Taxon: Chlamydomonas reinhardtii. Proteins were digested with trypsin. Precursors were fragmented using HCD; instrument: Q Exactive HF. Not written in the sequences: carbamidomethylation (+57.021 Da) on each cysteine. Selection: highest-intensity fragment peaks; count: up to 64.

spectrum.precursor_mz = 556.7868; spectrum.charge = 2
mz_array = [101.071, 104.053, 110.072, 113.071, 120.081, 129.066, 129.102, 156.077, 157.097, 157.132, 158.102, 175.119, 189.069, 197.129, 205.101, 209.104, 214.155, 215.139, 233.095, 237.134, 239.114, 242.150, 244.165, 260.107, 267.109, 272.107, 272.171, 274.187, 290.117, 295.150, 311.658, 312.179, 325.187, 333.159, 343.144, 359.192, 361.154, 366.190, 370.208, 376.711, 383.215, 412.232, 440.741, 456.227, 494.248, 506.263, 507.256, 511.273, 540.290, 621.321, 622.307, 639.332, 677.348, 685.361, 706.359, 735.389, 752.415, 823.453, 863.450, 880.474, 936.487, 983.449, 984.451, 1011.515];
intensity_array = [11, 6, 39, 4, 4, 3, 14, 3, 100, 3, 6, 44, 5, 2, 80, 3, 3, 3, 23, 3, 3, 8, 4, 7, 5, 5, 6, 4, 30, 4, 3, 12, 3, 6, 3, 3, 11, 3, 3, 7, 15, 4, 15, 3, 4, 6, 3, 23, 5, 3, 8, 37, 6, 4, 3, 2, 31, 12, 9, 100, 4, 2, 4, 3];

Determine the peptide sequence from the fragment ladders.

The 2+ precursor ion, m/z 556.7868, has neutral mass 1111.559 Da.

Reading from the C-terminal end, the y series starts at water plus a proton (19.018):
y1 175.119: +156.101 = R
y2 312.179: +137.060 = H
y3 383.215: +71.036 = A
y4 511.273: +128.058 = Q
y5 639.332: +128.059 = Q
y6 752.415: +113.083 = L/I
y7 823.453: +71.038 = A
y8 880.474: +57.021 = G
y9 1011.515: +131.041 = M
Final y -> MH+: 101.05 = T

b series read N-terminus first; origin at a proton (1.007):
b2 233.095: +232.088 = possibly M + T
b3 290.117: +57.022 = G
b4 361.154: +71.037 = A

Result: TMGALQQAHR, 1111.556 Da (calculated). Note that the steps do not separate L from I.

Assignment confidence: 0.99
Interpreted peaks: 101.071 is imm Q, 104.053 is imm M, 110.072 is imm H, 129.066 is int. GA, 175.119 is y1, 189.069 is int. MG, 205.101 is a2, 209.104 is int. AH, 214.155 is int. LQ-CO, 233.095 is b2, 242.150 is int. LQ, 260.107 is int. MGA, 272.107 is b3-H2O, 290.117 is b3, 295.150 is y2-NH3, 311.658 is y5-NH3++, 312.179 is y2, 333.159 is a4, 343.144 is b4-H2O, 361.154 is b4, 366.190 is y3-NH3, 370.208 is int. LQQ, 376.711 is y6++, 383.215 is y3, 412.232 is y7++, 440.741 is y8++, 456.227 is b5-H2O, 494.248 is y4-NH3, 506.263 is y9++, 511.273 is y4, 622.307 is y5-NH3, 639.332 is y5, 735.389 is y6-NH3, 752.415 is y6, 823.453 is y7, 863.450 is y8-NH3, 880.474 is y8, 1011.515 is y9